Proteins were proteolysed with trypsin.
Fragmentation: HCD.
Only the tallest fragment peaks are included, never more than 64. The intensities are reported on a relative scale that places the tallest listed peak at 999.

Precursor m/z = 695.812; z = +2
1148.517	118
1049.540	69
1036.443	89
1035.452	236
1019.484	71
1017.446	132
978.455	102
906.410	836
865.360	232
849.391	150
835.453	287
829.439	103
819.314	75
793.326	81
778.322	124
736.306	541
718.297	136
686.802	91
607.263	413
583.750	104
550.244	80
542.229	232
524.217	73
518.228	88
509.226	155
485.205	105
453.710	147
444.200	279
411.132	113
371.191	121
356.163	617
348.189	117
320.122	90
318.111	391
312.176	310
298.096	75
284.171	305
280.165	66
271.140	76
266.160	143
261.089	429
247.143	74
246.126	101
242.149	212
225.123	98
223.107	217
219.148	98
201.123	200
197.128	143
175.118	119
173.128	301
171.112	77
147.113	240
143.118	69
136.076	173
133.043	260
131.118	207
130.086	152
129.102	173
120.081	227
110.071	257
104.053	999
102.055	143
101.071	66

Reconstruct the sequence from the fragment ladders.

Converting the precursor at m/z 695.812 (2+) to neutral mass gives 1389.609 Da.

The y series is read from the C-terminus and starts from water plus a proton (19.018):
y1 147.113: +128.095 = K
y2 284.171: +137.058 = H
y3 444.200: +160.029 = C(+57.02)
y4 607.263: +163.063 = Y
y5 736.306: +129.043 = E
y6 849.391: +113.085 = L/I
y7 906.410: +57.019 = G
y8 1035.452: +129.042 = E
Subtracting the last y ion from MH+: 355.16 = a gap that this step does not resolve

Beginning at a proton (1.007), read the b ions from the N-terminus:
b(n) 225.123: +224.116 = a gap that this step does not resolve
b(n) 356.163: +131.040 = M
b(n) 485.205: +129.042 = E
b(n) 542.229: +57.024 = G

Partial sequence: <224.116>MEGLEYC[Carbamidomethyl]HK. Read L as L or I.

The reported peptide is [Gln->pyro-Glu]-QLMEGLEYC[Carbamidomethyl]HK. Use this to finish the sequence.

- [Gln->pyro-Glu]-QL: calculated 224.116, observed 224.116
Whole peptide: calculated 1389.606 Da, measured 1389.609.

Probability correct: 0.99
Interpreted peaks: 101.071 is imm Q, 102.055 is imm E, 104.053 is imm M, 110.071 is imm H, 129.102 is y1-H2O, 130.086 is y1-NH3, 133.043 is imm C(cam), 136.076 is imm Y, 143.118 is int. GL-CO, 147.113 is y1, 171.112 is int. GL, 197.128 is a2, 225.123 is b2, 261.089 is int. ME, 266.160 is y2-H2O, 284.171 is y2, 298.096 is int. C[Carbamidomethyl]H, 318.111 is int. MEG, 356.163 is b3, 444.200 is y3, 453.710 is y7 2+, 485.205 is b4, 509.226 is y8-H2O 2+, 518.228 is y8 2+, 524.217 is b5-H2O, 542.229 is b5, 583.750 is y9 2+, 607.263 is y4, 686.802 is p-H2O 2+, 718.297 is y5-H2O, 736.306 is y5, 849.391 is y6, 906.410 is y7, 1017.446 is y8-H2O, 1035.452 is y8